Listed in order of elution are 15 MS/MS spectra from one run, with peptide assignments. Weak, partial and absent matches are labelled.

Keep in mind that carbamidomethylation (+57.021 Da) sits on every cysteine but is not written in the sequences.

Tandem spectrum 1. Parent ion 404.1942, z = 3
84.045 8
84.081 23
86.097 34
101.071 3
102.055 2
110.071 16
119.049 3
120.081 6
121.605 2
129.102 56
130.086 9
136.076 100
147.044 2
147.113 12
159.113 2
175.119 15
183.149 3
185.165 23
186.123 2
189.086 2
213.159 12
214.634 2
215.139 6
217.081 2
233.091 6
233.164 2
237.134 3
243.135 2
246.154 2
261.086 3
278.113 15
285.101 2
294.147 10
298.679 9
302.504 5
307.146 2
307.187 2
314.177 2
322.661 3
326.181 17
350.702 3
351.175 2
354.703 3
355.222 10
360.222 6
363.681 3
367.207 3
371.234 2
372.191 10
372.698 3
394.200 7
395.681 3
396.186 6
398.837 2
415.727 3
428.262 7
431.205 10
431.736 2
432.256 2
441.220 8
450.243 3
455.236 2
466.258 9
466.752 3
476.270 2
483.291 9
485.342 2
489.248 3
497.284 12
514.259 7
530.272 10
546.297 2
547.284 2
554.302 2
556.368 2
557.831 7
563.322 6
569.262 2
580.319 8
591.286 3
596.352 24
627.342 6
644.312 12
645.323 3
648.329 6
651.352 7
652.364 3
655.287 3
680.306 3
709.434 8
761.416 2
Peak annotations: {"175.12": "y1 +R", "432.26": "y3 +KE", "547.28": "y4 +D", "648.33": "y5 +T", "761.42": "y6 +L", "431.74": "y7 2+ +T", "489.25": "y8 2+ +D", "569.26": "y9 2+ +C", "372.70": "y6-NH3 2+", "84.05": "immonium E-H2O", "84.08": "immonium K-NH3", "86.10": "immonium L/I", "102.06": "immonium E"}
Interpretation: ACDTLTDKER selected as M+2 (90%)
Explained intensity: 15%
Bond coverage: 8 of 9
Measured neutral mass: 1209.561 Da (M+2 peak)

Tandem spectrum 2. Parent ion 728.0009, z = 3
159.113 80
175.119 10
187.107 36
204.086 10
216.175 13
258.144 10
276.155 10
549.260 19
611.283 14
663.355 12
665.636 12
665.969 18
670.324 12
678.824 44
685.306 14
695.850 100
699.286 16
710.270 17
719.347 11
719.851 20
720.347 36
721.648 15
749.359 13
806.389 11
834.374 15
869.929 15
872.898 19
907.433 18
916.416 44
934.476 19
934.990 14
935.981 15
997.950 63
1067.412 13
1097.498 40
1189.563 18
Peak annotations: {"175.12": "y1 +R", "806.39": "y7", "907.43": "y8 +T", "872.90": "y15 2+", "916.42": "y16 2+ +S", "611.28": "y16 3+", "997.95": "y17 2+ +Y", "665.64": "y17 3+", "187.11": "b2 +SV", "159.11": "a2", "665.97": "y17 3+ isotope"}
Interpretation: SVYSSESKDQYTSAEKESR selected as M+1 (90%)
Explained intensity: 38%
Bond coverage: 6 of 18
Measured neutral mass: 2180.981 Da (M+1 peak)

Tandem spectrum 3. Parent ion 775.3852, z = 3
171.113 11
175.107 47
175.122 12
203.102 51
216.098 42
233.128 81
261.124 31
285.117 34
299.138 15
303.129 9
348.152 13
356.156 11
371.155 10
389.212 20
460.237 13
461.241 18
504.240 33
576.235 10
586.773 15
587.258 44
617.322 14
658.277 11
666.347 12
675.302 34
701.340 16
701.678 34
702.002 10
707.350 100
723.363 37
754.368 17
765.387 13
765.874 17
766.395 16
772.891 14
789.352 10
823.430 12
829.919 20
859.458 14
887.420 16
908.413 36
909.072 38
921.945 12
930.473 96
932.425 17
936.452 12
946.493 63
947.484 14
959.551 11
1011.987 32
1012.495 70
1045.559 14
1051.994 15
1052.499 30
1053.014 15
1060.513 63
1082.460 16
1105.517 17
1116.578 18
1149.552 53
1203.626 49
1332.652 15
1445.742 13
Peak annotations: {"389.21": "y3 +NQK", "504.24": "y4 +D", "617.32": "y5 +I", "859.46": "y7 +NK", "946.49": "y8 +S", "1045.56": "y9 +V", "1203.63": "y11 +SA", "666.35": "y12 2+ +Q", "1445.74": "y13 +N", "723.36": "y13 2+", "772.89": "y14 2+ +V", "829.92": "y15 2+ +N", "930.47": "y17 2+ +SN", "1011.99": "y18 2+ +Y", "1060.51": "y19 2+ +P", "707.35": "y19 3+", "203.10": "b2 +TT", "921.95": "y17-NH3 2+", "1051.99": "y19-NH3 2+", "175.11": "a2", "348.15": "int PYS", "576.24": "int PYSNN", "675.30": "int PYSNNV", "1012.50": "y18 2+ isotope", "1052.50": "y19-NH3 2+ isotope"}
Interpretation: TTPYSNNVNQSAVSNKIDNQK selected as M+2 (99%)
Explained intensity: 53%
Bond coverage: 14 of 20
Measured neutral mass: 2323.134 Da (M+2 peak)

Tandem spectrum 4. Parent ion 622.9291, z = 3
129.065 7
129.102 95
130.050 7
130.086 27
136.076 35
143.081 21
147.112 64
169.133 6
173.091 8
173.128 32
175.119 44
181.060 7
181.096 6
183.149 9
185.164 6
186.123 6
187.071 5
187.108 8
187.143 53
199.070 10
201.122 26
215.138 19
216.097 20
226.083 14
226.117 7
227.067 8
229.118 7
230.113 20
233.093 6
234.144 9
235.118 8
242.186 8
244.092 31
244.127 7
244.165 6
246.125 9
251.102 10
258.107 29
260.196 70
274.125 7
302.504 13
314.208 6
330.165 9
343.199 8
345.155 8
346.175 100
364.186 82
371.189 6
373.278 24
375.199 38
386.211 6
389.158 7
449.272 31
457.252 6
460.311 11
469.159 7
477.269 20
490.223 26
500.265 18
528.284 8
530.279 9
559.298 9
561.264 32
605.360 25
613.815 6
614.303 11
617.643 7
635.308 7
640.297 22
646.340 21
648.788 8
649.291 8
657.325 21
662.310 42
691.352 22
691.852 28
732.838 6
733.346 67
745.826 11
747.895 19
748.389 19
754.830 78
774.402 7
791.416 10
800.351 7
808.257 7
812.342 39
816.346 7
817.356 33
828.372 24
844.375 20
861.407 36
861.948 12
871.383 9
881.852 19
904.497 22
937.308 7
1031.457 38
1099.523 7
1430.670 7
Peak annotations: {"175.12": "y1 +R", "375.20": "y3 +AE", "490.22": "y4 +D", "561.26": "y5 +A", "662.31": "y6 +T", "733.35": "y7 +A", "861.41": "y8 +Q", "648.79": "y12 2+", "754.83": "y14 2+ +PD", "812.34": "y15 2+ +D", "244.09": "b2 +NE", "844.38": "y8-NH3", "745.83": "y14-H2O 2+", "226.08": "b2-H2O", "227.07": "b2-NH3", "216.10": "a2", "226.12": "int ATA-H2O", "244.13": "int ATA", "258.11": "int ADA", "649.29": "y12 2+ isotope"}
Interpretation: NEDPDVNEAQATADAER with a sodium ion in place of a proton (+21.982 Da) (unlocalised) (90%)
Measured neutral mass: 1865.765 Da

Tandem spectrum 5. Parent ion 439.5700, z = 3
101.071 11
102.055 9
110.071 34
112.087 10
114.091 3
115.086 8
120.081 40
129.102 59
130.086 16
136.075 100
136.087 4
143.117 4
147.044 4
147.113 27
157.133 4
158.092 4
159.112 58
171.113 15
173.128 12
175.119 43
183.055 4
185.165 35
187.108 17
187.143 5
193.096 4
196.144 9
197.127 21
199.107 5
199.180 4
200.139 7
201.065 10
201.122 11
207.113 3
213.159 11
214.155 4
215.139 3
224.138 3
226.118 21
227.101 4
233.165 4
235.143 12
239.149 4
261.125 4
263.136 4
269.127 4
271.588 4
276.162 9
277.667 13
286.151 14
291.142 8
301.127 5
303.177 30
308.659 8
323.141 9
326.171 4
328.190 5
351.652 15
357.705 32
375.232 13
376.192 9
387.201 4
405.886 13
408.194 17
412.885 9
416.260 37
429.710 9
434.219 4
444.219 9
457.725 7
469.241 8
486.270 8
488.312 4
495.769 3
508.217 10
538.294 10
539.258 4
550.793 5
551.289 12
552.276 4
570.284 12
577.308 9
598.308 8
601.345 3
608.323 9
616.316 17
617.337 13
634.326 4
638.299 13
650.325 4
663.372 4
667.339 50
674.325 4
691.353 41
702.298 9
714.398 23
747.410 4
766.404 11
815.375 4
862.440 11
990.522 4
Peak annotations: {"175.12": "y1 +R", "303.18": "y2 +Q", "416.26": "y3 +I", "634.33": "y4 +W(diox)", "747.41": "y5 +L", "862.44": "y6 +D", "990.52": "y7 +K", "495.77": "y7 2+", "608.32": "y9 2+ +PQ", "405.89": "y9 3+", "199.11": "b2 +TP", "570.28": "b5 +QKD", "158.09": "y1-NH3", "286.15": "y2-NH3", "616.32": "y4-H2O", "550.79": "y8-H2O 2+", "551.29": "y8-NH3 2+", "552.28": "b5-H2O", "171.11": "a2", "101.07": "immonium Q", "112.09": "immonium R-NH3"}
Interpretation: TPQKDLW(diox)IQR (90%)
Mass error: -0.2 ppm
Explained intensity: 21%
Bond coverage: 9 of 9
Measured neutral mass: 1315.688 Da

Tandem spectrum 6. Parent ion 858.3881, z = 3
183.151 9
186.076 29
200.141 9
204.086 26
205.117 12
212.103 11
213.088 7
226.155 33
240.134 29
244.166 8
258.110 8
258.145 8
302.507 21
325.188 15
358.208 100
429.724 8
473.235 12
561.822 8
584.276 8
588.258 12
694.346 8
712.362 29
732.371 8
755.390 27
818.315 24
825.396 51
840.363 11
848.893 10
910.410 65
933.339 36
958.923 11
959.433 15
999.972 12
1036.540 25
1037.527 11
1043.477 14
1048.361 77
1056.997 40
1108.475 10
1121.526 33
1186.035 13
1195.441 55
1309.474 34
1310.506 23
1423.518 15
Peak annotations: {"358.21": "y3 +PNK", "473.24": "y4 +D", "588.26": "y5 +D", "818.32": "y7 +DD", "933.34": "y8 +D", "1048.36": "y9 +D", "1195.44": "y10 +F", "1309.47": "y11 +N", "1423.52": "y12 +N", "1043.48": "y18 2+", "258.15": "b2 +EK", "584.28": "b5 +DNP", "712.36": "b6 +K", "1036.54": "b9 +PLN", "240.13": "b2-H2O", "694.35": "b6-H2O", "212.10": "int NP", "213.09": "int DP", "226.16": "int PK", "325.19": "int PLN"}
Interpretation: EKDNPKPLNINNFDDDDDDPNK selected as M+1 (99%)
Explained intensity: 54%
Bond coverage: 14 of 21
Measured neutral mass: 2572.142 Da (M+1 peak)

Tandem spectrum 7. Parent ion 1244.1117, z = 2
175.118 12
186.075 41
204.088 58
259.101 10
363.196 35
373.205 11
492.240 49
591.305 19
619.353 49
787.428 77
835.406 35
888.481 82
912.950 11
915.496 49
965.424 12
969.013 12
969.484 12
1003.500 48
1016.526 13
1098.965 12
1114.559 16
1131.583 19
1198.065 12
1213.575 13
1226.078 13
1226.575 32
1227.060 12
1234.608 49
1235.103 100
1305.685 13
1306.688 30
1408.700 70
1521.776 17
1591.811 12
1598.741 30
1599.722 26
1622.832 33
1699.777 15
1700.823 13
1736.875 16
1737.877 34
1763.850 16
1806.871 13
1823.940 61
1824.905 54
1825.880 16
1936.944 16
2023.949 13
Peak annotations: {"175.12": "y1 +R", "363.20": "y3 +TS", "492.24": "y4 +E", "591.31": "y5 +V", "787.43": "y7 +PV", "888.48": "y8 +T", "1003.50": "y9 +D", "1131.58": "y10 +K", "1408.70": "y12 +YN", "1521.78": "y13 +L", "1622.83": "y14 +T", "1736.88": "y15 +N", "969.01": "y17 2+ +LS", "1114.56": "y19 2+ +YQ", "259.10": "b3 +NGS", "965.42": "b9", "1598.74": "b14", "1699.78": "b15 +T", "1806.87": "y16-NH3", "1234.61": "precursor-H2O 2+", "1235.10": "precursor-NH3 2+", "1737.88": "y15 isotope"}
Interpretation: NGSYQLSNTLYNKDTPVVETSR selected as M+1 (98%)
Explained intensity: 55%
Bond coverage: 14 of 21
Measured neutral mass: 2486.209 Da (M+1 peak)

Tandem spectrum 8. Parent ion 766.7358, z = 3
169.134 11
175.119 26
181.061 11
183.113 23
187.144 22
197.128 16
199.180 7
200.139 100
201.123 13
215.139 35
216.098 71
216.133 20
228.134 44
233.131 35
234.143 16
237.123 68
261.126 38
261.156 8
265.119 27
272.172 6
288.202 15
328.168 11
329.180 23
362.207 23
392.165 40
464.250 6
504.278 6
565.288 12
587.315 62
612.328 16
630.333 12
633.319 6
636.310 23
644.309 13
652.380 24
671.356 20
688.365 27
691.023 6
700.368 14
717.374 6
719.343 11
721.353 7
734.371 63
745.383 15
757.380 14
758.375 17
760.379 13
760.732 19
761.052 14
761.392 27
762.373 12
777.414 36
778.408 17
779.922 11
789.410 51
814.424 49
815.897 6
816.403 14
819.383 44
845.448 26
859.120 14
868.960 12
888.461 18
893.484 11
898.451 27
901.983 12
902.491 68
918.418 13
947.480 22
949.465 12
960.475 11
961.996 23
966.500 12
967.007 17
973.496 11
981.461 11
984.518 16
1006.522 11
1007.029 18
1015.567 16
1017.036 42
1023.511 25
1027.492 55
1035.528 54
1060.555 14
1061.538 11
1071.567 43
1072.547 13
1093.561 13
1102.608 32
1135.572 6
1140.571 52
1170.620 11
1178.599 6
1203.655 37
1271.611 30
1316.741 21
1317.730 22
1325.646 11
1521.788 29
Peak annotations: {"175.12": "y1 +R", "288.20": "y2 +L", "504.28": "y4 +SE", "633.32": "y5 +E", "762.37": "y6 +E", "819.38": "y7 +G", "947.48": "y8 +K", "1060.56": "y9 +L", "779.92": "y13 2+", "845.45": "y14 2+ +M", "901.98": "y15 2+ +I", "966.50": "y16 2+ +E", "1017.04": "y17 2+ +T", "265.12": "b2 +TY", "893.48": "y15-NH3 2+", "888.46": "b15-H2O 2+", "237.12": "a2", "760.38": "precursor-H2O 3+", "902.49": "y15 2+ isotope", "967.01": "y16 2+ isotope"}
Interpretation: TYTEIMKEQLLKGEESELR selected as M+1 (90%)
Explained intensity: 20%
Bond coverage: 13 of 18
Measured neutral mass: 2297.186 Da (M+1 peak)

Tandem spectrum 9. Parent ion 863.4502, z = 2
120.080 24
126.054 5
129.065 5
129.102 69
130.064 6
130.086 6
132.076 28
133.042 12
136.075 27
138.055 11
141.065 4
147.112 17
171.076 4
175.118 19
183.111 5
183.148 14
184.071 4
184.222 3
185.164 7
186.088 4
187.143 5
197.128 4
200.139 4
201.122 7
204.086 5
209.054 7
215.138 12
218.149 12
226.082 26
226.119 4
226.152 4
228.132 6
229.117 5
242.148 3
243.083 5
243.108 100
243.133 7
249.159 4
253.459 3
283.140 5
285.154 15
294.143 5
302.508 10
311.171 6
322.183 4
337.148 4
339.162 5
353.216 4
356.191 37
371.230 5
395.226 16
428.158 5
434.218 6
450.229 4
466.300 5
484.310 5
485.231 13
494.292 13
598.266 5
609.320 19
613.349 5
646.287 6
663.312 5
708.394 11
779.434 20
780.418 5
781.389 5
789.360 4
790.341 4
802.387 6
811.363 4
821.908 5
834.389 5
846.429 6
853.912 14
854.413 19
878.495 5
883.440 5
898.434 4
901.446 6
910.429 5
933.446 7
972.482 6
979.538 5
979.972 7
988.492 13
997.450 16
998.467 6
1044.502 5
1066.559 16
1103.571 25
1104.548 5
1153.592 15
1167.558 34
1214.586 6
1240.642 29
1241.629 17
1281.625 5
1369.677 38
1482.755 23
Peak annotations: {"147.11": "y1 +K", "395.23": "y3 +FT", "494.29": "y4 +V", "609.32": "y5 +D", "708.39": "y6 +V", "779.43": "y7 +A", "878.50": "y8 +V", "979.54": "y9 +T", "1066.56": "y10 +S", "1153.59": "y11 +S", "1240.64": "y12 +S", "1369.68": "y13 +E", "1482.76": "y14 +I", "243.11": "b2 +NQ", "356.19": "b3 +I", "485.23": "b4 +E", "129.10": "y1-H2O", "130.09": "y1-NH3", "226.08": "b2-NH3", "339.16": "b3-NH3", "853.91": "precursor-H2O 2+", "854.41": "precursor-NH3 2+", "183.11": "int TV-H2O", "201.12": "int TV", "215.14": "int IE-CO", "242.15": "int QI", "243.13": "int IE", "120.08": "immonium F"}
Interpretation: NQIESSSTVAVDVFTK selected as M+1 (90%)
Explained intensity: 52%
Bond coverage: 13 of 15
Measured neutral mass: 1724.886 Da (M+1 peak)

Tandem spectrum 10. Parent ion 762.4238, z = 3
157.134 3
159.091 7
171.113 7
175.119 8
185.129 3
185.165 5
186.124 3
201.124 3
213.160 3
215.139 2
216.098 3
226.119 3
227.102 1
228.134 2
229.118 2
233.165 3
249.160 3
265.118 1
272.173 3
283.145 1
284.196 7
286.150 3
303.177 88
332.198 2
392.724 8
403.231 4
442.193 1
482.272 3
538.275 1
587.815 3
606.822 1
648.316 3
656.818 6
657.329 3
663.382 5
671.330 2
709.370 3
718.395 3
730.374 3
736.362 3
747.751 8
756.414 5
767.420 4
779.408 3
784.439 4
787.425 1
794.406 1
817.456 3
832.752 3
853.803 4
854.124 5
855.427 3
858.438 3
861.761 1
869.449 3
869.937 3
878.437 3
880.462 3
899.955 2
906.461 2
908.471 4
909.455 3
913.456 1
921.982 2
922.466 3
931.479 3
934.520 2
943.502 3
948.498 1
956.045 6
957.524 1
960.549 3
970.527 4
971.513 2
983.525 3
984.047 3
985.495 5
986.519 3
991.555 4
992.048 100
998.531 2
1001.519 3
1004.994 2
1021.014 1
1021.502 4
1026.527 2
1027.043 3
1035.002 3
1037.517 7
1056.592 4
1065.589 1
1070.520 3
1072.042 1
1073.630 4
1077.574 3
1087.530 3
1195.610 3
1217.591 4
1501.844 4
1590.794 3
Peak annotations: none made
Interpretation: not identified
Measured neutral mass: 2284.250 Da

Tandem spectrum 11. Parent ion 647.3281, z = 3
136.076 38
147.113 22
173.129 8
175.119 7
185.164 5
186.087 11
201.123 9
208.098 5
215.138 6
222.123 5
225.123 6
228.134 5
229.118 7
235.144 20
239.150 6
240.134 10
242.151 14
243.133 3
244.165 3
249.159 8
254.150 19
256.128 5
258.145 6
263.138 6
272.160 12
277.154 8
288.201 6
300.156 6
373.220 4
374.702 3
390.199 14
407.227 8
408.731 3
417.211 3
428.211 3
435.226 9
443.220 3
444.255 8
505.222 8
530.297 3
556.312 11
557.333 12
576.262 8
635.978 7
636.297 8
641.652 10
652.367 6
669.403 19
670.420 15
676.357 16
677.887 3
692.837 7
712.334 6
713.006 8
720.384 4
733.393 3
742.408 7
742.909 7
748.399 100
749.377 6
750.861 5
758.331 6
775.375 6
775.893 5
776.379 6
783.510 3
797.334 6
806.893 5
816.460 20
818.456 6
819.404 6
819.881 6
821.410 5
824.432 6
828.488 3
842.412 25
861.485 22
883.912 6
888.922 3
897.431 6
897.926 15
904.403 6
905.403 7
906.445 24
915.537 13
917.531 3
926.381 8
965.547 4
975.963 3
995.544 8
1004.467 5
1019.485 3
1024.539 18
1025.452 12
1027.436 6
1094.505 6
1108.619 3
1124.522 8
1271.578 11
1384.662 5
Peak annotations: {"147.11": "y1 +K", "390.20": "y3 +NE", "505.22": "y4 +D", "576.26": "y5 +A", "926.38": "y8 +E(na)QA", "1025.45": "y9 +V", "1124.52": "y10 +V", "1271.58": "y11 +F", "636.30": "y11 2+", "1384.66": "y12 +I", "692.84": "y12 2+", "749.38": "y13 2+ +I", "806.89": "y14 2+ +D", "842.41": "y15 2+ +A", "906.45": "y16 2+ +Q", "443.22": "b4", "556.31": "b5 +I", "669.40": "b6 +I", "816.46": "b7 +F", "408.73": "b7 2+", "915.54": "b8 +V", "775.89": "b14 2+", "897.43": "b16 2+ +NE", "258.15": "y2-H2O", "758.33": "y7-NH3", "897.93": "y16-NH3 2+", "239.15": "b2-H2O", "240.13": "b2-NH3", "652.37": "b6-NH3", "888.92": "b16-NH3 2+", "641.65": "precursor-NH3 3+", "300.16": "int ADI", "428.21": "int QADI"}
Interpretation: KQADIIFVVEQAADNEK, carrying a sodium ion in place of a proton (+21.982 Da) at an undetermined site (90%)
Measured neutral mass: 1938.962 Da

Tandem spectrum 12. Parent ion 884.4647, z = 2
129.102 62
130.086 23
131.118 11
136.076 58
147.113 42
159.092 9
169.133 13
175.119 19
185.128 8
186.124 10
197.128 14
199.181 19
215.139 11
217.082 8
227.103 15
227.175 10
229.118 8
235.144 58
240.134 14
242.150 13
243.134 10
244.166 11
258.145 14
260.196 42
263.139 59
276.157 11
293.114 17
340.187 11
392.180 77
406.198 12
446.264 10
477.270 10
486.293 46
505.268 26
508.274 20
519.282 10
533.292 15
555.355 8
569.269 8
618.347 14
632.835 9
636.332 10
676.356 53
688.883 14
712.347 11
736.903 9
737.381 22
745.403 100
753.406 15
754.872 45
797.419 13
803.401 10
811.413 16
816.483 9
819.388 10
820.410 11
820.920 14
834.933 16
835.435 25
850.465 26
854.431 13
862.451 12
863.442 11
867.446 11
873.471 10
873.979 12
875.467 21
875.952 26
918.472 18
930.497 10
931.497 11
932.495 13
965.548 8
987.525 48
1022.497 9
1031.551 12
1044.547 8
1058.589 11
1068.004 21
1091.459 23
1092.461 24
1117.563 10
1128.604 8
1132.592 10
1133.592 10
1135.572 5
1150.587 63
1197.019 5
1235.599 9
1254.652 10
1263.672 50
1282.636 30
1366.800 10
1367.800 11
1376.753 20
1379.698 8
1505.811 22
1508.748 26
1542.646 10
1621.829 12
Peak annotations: none made
Interpretation: unassigned
Measured neutral mass: 1766.915 Da

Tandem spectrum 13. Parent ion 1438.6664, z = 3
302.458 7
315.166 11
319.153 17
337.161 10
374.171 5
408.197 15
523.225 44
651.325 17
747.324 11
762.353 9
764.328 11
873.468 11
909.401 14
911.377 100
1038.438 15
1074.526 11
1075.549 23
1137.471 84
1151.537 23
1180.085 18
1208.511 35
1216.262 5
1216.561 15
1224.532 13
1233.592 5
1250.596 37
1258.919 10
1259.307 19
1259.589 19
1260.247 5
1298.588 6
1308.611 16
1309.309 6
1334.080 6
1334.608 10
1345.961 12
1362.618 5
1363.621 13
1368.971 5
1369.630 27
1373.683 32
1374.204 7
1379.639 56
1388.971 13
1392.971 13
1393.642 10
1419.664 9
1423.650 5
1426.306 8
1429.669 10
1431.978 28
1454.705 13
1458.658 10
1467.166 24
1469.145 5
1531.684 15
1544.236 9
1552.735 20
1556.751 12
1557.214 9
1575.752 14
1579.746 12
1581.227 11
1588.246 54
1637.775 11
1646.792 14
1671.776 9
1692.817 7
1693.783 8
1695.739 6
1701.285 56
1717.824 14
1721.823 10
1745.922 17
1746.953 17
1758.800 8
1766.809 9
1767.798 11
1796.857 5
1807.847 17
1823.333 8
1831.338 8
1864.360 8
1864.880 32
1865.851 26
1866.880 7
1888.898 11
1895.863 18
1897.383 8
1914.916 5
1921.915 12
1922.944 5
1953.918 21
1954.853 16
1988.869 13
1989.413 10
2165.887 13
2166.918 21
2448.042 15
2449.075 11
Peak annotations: {"911.38": "y7", "1137.47": "y9 +PE", "1208.51": "y10 +A", "1695.74": "y14", "2165.89": "y18", "2448.04": "y21 +GPK", "1224.53": "y21 2+", "1467.17": "y26 2+", "1531.68": "y27 2+ +E", "1581.23": "y28 2+ +V", "1637.78": "y29 2+ +L", "1766.81": "y31 2+ +EE", "1831.34": "y32 2+ +E", "337.16": "b3 +HAQ", "408.20": "b4 +A", "523.23": "b5 +D", "651.33": "b6 +K", "909.40": "b8 +EE", "1038.44": "b9 +E", "1151.54": "b10 +L", "1250.60": "b11 +V", "1379.64": "b12 +E", "1575.75": "b14 +PV", "1646.79": "b15 +A", "1717.82": "b16 +A", "1864.88": "b17 +F", "1921.92": "b18 +G", "1180.09": "b22 2+", "1552.74": "b28 2+", "1588.25": "b29 2+ +A", "1701.29": "b31 2+ +PE", "1823.33": "b33 2+ +PF", "1693.78": "y30-NH3 2+", "319.15": "b3-H2O", "762.35": "b7-H2O", "1233.59": "b11-NH3", "1362.62": "b12-NH3", "1458.66": "b13-H2O", "1544.24": "b28-NH3 2+", "1579.75": "b29-NH3 2+", "1692.82": "b31-NH3 2+", "1431.98": "precursor-H2O 3+", "315.17": "int ADK", "374.17": "int EPF", "1363.62": "b12-NH3 isotope"}
Interpretation: HAQADKEEELVEPVAAFGPKPDEEKETEAPEPFEFNEE selected as M+2 (99%)
Explained intensity: 59%
Bond coverage: 22 of 37
Measured neutral mass: 4312.977 Da (M+2 peak)

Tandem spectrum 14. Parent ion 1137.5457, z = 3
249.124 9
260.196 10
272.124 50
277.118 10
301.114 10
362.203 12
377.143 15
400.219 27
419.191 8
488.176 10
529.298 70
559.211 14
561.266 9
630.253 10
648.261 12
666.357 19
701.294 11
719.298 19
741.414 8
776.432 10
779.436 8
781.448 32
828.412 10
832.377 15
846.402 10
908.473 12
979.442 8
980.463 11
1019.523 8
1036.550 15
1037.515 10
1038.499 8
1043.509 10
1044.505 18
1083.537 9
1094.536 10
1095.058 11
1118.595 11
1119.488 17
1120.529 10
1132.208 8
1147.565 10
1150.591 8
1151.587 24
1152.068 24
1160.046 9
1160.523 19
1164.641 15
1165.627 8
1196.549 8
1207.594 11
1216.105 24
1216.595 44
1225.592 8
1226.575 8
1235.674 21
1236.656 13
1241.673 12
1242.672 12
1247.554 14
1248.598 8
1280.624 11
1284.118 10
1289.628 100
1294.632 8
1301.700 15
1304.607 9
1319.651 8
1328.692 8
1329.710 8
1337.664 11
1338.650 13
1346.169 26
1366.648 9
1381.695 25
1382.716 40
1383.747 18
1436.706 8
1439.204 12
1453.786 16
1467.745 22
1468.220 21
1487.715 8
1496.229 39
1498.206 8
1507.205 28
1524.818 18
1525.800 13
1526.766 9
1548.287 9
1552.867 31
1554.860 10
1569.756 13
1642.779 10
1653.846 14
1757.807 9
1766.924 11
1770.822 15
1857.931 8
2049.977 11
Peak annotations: {"260.20": "y2 +LK", "529.30": "y5 +PGD", "666.36": "y6 +H", "779.44": "y7 +I", "908.47": "y8 +E", "1036.55": "y9 +Q", "1164.64": "y10 +K", "1235.67": "y11 +A", "1382.72": "y12 +F", "1453.79": "y13 +A", "1524.82": "y14 +A", "1653.85": "y15 +E", "1766.92": "y16 +L", "1094.54": "y19 2+ +YEE", "1151.59": "y20 2+ +N", "1216.11": "y21 2+ +E", "1289.63": "y22 2+ +F", "1346.17": "y23 2+ +I", "1381.70": "y24 2+ +A", "1439.20": "y25 2+ +D", "1496.23": "y27 2+ +GG", "1569.76": "y28 2+ +F", "272.12": "b3 +AAE", "419.19": "b4 +F", "648.26": "b7 +GGD", "719.30": "b8 +A", "832.38": "b9 +I", "979.44": "b10 +F", "1019.52": "y9-NH3", "1207.59": "y21-NH3 2+", "1280.62": "y22-H2O 2+", "1337.66": "y23-NH3 2+", "1487.72": "y27-NH3 2+", "630.25": "b7-H2O", "701.29": "b8-H2O", "249.12": "int EF-CO", "277.12": "int EF", "301.11": "int GGDA", "377.14": "int FGGD"}
Interpretation: AAEFGGDAIFENYEELEAAFAKQEIHPGDLK selected as M+1 (99%)
Explained intensity: 49%
Bond coverage: 22 of 30
Measured neutral mass: 3409.615 Da (M+1 peak)

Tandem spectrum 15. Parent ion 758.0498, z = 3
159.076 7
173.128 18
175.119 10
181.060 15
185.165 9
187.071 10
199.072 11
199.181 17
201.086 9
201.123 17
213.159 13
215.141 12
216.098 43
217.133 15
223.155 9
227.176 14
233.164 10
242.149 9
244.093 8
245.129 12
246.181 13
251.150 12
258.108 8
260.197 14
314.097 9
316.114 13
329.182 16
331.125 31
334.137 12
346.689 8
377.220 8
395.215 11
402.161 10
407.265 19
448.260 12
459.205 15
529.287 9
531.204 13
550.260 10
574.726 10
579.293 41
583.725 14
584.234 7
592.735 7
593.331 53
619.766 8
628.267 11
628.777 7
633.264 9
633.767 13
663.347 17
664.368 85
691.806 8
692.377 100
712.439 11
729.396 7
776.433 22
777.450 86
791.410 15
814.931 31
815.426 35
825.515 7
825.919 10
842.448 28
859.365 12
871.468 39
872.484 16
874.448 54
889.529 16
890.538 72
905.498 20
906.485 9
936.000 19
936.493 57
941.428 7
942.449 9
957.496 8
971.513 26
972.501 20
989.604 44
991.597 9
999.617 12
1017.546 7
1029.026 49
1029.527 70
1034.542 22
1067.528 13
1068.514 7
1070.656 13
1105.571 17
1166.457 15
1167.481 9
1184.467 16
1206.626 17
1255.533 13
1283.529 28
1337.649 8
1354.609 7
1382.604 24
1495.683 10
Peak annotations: {"260.20": "y2 +LK", "407.27": "y3 +F", "593.33": "y5 +GE", "664.37": "y6 +A", "777.45": "y7 +L", "890.54": "y8 +L", "989.60": "y9 +V", "814.93": "y16 2+", "871.47": "y17 2+ +I", "936.00": "y18 2+ +E", "971.51": "y19 2+ +A", "1029.03": "y20 2+ +D", "216.10": "b2 +SQ", "331.13": "b3 +D", "402.16": "b4 +A", "531.20": "b5 +E", "1184.47": "b12", "1283.53": "b13 +V", "1382.60": "b14 +V", "1495.68": "b15 +L", "1070.66": "y10-H2O", "199.07": "b2-NH3", "314.10": "b3-NH3", "1166.46": "b12-H2O", "1255.53": "a13", "1354.61": "a14", "242.15": "int LAG", "258.11": "int AGE", "316.11": "int DAE", "334.14": "int GEF", "815.43": "y16 2+ isotope", "1029.53": "y20 2+ isotope"}
Interpretation: SQDAEIGDGTTSVVLLAGEFLK with a sodium ion in place of a proton (+21.982 Da); the site is not settled (90%)
Measured neutral mass: 2271.128 Da

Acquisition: Organism: Nasonia vitripennis. Peptides were produced with trypsin as the protease. The spectra were recorded on Q Exactive HF.